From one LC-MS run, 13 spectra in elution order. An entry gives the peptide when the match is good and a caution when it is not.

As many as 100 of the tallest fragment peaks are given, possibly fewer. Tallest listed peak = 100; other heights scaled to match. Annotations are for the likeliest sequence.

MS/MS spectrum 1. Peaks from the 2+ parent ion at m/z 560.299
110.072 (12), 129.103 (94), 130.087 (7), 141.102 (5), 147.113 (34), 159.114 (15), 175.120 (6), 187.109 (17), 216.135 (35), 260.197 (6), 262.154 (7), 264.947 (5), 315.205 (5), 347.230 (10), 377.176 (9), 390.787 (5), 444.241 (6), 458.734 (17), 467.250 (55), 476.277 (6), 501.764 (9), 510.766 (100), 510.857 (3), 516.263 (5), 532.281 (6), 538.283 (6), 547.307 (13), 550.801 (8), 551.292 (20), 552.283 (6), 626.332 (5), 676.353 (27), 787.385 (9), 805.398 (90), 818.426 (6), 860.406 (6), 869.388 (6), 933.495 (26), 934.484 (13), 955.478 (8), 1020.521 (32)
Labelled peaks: none made
Assignment: none found

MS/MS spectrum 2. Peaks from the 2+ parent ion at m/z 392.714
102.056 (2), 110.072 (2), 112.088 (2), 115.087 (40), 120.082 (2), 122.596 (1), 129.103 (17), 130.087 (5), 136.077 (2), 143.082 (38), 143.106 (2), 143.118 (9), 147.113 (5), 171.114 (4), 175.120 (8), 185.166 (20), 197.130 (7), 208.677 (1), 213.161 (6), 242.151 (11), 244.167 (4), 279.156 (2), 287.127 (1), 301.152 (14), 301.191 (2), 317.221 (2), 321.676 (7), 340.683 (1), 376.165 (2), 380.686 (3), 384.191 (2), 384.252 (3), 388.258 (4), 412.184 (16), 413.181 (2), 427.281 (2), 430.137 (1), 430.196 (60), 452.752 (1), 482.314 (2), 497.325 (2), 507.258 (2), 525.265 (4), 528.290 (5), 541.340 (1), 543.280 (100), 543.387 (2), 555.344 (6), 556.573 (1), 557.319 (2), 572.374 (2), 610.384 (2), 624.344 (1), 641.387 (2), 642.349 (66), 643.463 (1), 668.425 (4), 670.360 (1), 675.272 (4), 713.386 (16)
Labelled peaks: none made
Assignment: no peptide assigned

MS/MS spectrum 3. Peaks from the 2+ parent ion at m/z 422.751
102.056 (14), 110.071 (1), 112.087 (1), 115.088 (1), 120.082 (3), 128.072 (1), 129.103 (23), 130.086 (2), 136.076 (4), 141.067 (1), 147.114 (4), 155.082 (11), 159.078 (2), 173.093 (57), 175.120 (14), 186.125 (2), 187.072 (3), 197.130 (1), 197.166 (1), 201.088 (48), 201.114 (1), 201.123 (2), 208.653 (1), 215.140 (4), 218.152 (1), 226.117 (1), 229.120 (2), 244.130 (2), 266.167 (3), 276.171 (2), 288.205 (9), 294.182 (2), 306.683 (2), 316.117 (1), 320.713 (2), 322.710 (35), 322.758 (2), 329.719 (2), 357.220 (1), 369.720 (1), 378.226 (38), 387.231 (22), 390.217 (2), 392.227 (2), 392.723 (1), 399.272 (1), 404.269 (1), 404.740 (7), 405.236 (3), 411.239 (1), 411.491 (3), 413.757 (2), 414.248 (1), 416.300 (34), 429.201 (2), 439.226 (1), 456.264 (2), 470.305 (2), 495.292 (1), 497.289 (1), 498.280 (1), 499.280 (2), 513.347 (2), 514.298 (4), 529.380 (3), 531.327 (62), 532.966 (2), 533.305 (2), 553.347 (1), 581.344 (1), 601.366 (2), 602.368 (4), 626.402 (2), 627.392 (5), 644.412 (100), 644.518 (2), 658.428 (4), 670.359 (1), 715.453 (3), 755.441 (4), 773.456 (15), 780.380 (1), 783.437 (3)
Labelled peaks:
immonium E 102.056
immonium R-NH3 112.087
a(2) 173.093
y(1) 175.120
b(2) 201.088
int(LD-CO) 201.123
int(LD) 229.120
int(DK) 244.130
y(4)++ 266.167
y(2) 288.205
y(5)++ 322.710
y(6)-H2O++ 378.226
y(6)++ 387.231
y(3)-NH3 399.272
y(3) 416.300
b(4) 429.201
y(4)-NH3 514.298
y(4) 531.327
y(5)-H2O 626.402
y(5)-NH3 627.392
y(5) 644.412
y(6)-H2O 755.441
y(6) 773.456
Assignment: AELDKLR, probability 95%
Elemental formula: C36H65N11O12 | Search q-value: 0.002

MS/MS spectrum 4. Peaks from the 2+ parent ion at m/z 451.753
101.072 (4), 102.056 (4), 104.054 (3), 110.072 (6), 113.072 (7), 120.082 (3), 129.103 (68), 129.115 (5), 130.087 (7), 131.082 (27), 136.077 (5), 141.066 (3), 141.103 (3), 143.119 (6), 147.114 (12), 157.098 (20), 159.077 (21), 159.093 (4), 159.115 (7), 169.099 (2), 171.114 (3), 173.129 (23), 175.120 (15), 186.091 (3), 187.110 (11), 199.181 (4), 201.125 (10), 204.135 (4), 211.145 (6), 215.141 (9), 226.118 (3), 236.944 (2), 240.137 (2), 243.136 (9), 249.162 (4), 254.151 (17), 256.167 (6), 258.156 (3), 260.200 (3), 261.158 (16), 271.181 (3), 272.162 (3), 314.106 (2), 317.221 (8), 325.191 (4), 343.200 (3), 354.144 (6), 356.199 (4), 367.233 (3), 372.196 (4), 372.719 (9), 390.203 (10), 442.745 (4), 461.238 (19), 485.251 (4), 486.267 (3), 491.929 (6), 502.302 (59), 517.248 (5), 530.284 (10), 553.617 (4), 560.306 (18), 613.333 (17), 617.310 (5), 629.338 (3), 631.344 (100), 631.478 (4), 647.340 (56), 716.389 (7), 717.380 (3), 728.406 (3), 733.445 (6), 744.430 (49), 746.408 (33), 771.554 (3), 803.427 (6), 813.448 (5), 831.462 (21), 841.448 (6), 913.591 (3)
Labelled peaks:
immonium E 102.056
a(2) 129.103
y(1)-NH3 130.087
y(1) 147.114
b(2) 157.098
y(2)-NH3 187.110
y(2) 204.135
b(3) 256.167
y(3) 261.158
b(4)-H2O 325.191
b(4) 343.200
y(4) 390.203
prec-H2O++ 442.745
y(5) 461.238
y(6) 560.306
y(7) 647.340
y(8)-H2O 728.406
y(8) 746.408
Assignment: GVVSVAEGGK, probability 99%
Elemental formula: C38H67N11O14 | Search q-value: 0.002 | Source protein: Diadenylate cyclase (dacA, A0A4P6HP72)

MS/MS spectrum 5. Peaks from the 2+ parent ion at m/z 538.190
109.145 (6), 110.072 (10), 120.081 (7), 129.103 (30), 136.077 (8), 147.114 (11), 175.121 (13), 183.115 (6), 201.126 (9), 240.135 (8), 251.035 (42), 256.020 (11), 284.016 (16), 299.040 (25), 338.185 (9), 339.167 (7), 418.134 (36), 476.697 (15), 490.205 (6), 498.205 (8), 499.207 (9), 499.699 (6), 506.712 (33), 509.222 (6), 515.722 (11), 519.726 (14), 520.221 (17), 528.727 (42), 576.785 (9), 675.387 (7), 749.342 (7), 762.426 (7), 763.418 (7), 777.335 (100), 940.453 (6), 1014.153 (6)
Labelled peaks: none made
Assignment: no reliable match

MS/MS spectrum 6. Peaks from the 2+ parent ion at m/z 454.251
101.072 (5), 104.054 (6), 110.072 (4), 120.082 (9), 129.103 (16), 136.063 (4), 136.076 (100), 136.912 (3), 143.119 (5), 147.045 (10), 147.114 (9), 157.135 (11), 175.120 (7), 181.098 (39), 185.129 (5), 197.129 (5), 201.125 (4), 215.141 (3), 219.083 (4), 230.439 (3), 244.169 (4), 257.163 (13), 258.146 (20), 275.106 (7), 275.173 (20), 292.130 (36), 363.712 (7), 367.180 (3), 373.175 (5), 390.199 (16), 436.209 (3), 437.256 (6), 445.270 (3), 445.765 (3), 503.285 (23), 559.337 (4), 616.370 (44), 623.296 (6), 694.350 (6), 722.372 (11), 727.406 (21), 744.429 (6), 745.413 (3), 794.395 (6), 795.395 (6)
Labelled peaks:
immonium Q 101.072
y(1)-H2O 129.103
immonium Y 136.076
y(1) 147.114
y(2)-H2O 257.163
y(2)-NH3 258.146
b(2)-NH3 275.106
y(2) 275.173
b(2) 292.130
y(6)-H2O++ 363.712
y(3)-NH3 373.175
y(3) 390.199
y(4) 503.285
y(5) 616.370
y(6)-NH3 727.406
y(6) 744.429
Assignment: YQILDQK, probability 99%
Elemental formula: C41H66N10O13 | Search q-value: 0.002 | Source protein: N-acetylmuramoyl-L-alanine amidase (C3Y92_01470, A0A4P6HXJ6)

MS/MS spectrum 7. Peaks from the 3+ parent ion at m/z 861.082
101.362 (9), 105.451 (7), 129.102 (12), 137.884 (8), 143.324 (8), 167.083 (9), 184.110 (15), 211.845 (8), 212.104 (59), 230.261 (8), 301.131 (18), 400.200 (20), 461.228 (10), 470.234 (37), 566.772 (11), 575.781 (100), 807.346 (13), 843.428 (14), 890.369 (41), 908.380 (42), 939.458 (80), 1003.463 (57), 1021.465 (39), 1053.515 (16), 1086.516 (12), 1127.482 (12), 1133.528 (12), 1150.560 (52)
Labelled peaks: none made
Assignment: unidentified

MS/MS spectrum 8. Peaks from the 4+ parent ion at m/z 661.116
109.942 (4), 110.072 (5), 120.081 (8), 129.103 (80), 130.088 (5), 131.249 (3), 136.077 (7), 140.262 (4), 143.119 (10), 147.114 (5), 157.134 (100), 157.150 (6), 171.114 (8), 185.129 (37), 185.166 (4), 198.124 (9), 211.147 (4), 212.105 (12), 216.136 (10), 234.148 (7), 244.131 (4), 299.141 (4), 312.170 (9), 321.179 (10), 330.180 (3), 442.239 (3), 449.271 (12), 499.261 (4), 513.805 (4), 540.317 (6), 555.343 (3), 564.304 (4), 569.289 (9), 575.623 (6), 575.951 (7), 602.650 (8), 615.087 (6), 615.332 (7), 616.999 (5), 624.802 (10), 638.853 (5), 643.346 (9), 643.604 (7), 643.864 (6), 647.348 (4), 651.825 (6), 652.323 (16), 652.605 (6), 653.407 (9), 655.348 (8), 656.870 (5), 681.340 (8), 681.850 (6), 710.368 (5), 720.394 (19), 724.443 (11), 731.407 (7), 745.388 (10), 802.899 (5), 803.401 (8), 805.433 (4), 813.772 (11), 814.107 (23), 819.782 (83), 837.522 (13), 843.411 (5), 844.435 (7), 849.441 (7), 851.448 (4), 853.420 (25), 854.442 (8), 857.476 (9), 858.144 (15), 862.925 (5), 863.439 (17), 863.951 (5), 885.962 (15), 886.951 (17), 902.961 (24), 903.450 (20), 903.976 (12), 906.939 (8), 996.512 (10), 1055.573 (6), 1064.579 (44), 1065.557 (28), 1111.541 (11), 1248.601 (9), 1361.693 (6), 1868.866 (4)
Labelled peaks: none made
Assignment: none found

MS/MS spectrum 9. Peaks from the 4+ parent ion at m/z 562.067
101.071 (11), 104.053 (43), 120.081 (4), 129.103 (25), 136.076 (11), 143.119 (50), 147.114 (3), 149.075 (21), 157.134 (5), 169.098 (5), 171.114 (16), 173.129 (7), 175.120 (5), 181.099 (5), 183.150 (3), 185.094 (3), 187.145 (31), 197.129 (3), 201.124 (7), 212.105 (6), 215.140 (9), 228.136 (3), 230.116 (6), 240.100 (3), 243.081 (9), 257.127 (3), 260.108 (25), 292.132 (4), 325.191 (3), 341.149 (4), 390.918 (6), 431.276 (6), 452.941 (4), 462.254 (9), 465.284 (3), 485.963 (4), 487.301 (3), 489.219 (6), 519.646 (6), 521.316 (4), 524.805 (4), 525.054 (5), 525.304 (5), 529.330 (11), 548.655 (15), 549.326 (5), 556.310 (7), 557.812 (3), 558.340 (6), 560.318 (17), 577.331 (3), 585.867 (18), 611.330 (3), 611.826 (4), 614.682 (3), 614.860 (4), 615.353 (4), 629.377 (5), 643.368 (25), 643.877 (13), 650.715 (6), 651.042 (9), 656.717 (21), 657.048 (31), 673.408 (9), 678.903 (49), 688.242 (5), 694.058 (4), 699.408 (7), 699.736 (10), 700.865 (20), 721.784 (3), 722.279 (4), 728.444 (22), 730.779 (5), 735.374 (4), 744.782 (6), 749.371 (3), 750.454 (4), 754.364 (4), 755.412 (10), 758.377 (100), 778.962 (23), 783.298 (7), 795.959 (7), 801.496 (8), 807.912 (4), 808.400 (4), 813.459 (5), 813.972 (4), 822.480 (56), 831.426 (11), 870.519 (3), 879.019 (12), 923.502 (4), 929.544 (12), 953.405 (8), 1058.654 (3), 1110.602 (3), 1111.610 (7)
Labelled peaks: none made
Assignment: none found

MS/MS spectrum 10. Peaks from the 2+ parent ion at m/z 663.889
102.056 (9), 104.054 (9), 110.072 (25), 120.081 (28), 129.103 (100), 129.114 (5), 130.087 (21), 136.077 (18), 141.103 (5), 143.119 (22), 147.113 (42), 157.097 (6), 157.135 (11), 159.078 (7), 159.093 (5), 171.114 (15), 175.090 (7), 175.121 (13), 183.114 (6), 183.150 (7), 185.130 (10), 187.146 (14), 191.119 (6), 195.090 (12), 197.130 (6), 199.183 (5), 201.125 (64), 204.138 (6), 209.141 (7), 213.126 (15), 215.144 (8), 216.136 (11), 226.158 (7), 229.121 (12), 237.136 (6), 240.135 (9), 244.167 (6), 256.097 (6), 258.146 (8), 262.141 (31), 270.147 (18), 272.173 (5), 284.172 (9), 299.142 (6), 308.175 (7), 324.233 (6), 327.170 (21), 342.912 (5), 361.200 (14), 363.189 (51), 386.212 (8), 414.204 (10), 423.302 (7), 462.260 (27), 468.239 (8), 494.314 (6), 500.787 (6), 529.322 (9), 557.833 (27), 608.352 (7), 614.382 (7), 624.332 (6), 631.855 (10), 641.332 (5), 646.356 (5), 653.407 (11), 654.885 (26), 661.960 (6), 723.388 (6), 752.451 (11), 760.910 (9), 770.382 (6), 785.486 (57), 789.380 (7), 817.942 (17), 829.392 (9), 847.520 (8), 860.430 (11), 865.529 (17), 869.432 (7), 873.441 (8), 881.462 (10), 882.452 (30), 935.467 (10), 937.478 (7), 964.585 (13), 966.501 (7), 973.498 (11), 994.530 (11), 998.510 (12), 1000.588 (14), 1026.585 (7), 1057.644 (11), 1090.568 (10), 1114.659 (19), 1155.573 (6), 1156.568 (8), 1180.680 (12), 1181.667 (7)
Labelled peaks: none made
Assignment: no reliable match

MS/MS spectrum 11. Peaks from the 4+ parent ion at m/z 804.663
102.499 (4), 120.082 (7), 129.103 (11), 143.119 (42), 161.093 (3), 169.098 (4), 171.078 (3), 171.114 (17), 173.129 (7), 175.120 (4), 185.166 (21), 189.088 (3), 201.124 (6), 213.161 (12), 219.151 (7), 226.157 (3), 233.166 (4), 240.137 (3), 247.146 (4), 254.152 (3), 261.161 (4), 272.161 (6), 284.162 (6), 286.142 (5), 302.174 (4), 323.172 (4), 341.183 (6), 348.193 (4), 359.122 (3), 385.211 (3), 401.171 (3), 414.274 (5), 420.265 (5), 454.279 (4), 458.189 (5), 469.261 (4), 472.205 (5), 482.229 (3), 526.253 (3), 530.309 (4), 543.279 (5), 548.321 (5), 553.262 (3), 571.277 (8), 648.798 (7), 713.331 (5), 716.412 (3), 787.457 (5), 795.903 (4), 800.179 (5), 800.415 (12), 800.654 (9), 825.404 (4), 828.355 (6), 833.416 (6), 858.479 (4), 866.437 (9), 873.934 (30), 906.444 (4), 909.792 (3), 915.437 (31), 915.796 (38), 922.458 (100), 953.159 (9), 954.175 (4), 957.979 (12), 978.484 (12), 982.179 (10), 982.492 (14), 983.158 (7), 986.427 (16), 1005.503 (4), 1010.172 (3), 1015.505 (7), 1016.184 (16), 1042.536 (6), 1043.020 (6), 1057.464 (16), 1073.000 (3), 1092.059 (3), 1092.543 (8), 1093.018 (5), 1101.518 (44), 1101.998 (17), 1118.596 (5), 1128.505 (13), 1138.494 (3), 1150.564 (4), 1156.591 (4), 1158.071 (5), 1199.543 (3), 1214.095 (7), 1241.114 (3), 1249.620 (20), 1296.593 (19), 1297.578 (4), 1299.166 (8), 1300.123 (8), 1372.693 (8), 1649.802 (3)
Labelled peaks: none made
Assignment: no confident match
Some peaks fit a peptide that may have been co-isolated: VLGDDAPPPKQPAAAASDEDFFR (3+), giving y(1) 175.120, b(2) 213.161, b(4) 385.211, y(5) 713.331, y(6) 828.355, y(8) 986.427, y(9) 1057.464, y(12) 1296.593, y(15) 1649.802

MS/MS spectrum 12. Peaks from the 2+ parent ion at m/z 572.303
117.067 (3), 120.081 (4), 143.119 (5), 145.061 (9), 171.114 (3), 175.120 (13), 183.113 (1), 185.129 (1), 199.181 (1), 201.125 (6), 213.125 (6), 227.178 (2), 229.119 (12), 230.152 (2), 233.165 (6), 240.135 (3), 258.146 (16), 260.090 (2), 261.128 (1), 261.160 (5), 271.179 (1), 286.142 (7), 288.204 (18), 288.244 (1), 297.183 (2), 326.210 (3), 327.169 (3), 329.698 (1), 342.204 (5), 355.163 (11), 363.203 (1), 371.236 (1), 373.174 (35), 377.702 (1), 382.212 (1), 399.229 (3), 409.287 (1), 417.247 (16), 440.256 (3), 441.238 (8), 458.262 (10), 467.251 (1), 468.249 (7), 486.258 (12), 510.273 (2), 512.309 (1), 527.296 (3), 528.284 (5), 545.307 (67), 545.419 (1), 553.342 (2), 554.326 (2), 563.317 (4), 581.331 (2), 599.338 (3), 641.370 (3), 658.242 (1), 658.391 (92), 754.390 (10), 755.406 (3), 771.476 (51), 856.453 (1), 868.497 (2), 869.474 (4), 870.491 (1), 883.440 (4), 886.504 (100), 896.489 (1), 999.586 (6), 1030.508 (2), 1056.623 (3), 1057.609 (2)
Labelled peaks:
immonium F 120.081
y(1) 175.120
a(2) 233.165
b(2) 261.160
y(3) 363.203
y(6)++ 377.702
y(4) 510.273
y(6) 754.390
y(7) 883.440
y(8) 1030.508
Assignment: IFEPFFSTR, probability 65%; else something else, probability 35%
Likely interfering peptide: SGLDLLQEIR (2+), giving b(2) 145.061, b(3) 258.146, y(2) 288.204, b(4) 373.174, y(3) 417.247, b(5) 486.258, y(4) 545.307, y(5) 658.391, y(6) 771.476, b(8) 856.453, y(7) 886.504

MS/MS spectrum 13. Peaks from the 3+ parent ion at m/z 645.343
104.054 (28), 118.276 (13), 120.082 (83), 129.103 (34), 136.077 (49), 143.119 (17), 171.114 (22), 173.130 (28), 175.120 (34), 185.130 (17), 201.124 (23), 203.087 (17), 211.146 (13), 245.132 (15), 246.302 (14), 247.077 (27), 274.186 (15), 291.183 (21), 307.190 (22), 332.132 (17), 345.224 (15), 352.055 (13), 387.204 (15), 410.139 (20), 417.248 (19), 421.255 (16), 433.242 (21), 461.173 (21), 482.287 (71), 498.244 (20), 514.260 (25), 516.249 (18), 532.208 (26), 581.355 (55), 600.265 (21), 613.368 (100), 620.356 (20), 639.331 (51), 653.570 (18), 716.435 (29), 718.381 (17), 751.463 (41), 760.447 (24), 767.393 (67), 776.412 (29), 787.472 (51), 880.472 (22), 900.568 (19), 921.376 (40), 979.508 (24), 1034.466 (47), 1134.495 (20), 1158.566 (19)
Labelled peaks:
immonium F 120.082
y(1)-H2O 129.103
b(3)++ 136.077
y(4) 433.242
prec-H2O+++ 639.331
y(7) 716.435
y(8) 787.472
y(9) 900.568
b(9) 921.376
b(10) 1034.466
Assignment: GRGFDDDSAIIAGLLTQGK, probability 90%
Elemental formula: C83H136N24O29 | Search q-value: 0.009 | Source protein: DNA primase (dnaG, A0A4P6HQK6)
Likely interfering peptide: LHAVQAFPDPHAPGLPGLFPVLER (4+), giving y(1) 175.120, y(3) 417.248, b(4) 421.255, y(5) 613.368, b(6) 620.356, b(9) 979.508

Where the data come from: Sample conditions: material: cells; genotype: wild type; treatment: electron donor: methanol; dose: 20 mM; medium: sulfate basal medium with cobalt and vitamin B12; time: mid-exponential phase. Protease for the digest: trypsin. Precursors were fragmented using HCD; instrument: Orbitrap Exploris 480.